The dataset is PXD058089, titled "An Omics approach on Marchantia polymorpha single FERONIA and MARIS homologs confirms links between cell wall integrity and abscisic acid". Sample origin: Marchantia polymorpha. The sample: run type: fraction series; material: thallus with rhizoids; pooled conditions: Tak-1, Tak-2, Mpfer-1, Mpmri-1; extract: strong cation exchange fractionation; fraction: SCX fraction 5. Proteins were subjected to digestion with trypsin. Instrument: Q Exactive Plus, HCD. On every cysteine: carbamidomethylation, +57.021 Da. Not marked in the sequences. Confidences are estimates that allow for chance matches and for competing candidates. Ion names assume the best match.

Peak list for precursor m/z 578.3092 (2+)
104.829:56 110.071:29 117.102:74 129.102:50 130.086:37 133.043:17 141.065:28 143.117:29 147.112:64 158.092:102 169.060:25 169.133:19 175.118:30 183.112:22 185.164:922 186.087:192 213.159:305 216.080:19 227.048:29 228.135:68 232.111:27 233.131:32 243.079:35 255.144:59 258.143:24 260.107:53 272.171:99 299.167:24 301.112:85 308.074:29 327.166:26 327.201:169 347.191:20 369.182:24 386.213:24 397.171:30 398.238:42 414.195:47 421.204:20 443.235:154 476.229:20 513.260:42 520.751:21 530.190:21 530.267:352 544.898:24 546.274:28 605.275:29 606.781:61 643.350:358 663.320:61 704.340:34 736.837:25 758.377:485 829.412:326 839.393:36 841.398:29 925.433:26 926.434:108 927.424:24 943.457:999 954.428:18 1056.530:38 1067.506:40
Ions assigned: y1 +R (175.118) | y2 +P (272.171) | y3 +N (386.213) | y4 +G (443.235) | y5 +S (530.267) | y6 +L (643.350) | y7 +D (758.377) | y8 +A (829.412) | y9 +N (943.457) | y10 +I (1056.530) | b2 +VI (213.159) | b3 +N (327.201) | b4 +A (398.238) | b5 +D (513.260) | y1-NH3 (158.092) | y2-NH3 (255.144) | y9-NH3 (926.434) | a2 (185.164) | internal NA (186.087) | internal IN (228.135) | internal LSG (258.143) | internal NAD (301.112) | internal INAD (414.195)
Ranked matches:
#1 VINADLSGNPR - confident
Elemental formula: C48H82N16O17 | Error: -0.5 ppm | Share of listed intensity explained: 79% | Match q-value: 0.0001 | Protein: Uncharacterized protein (AXG93_1774s1250, A0A176W3H7) | Location: 510-520 | Taxon: Marchantia polymorpha | Residues whose order the peaks leave open: none
Further peaks fit a co-eluting peptide: VCM(ox)LGDAQHVEEAEK (3+), giving y1 (147.112) | b2 (260.107) | y3 (347.191) | y5 (605.275) | y6 (704.340) | y7 (841.398)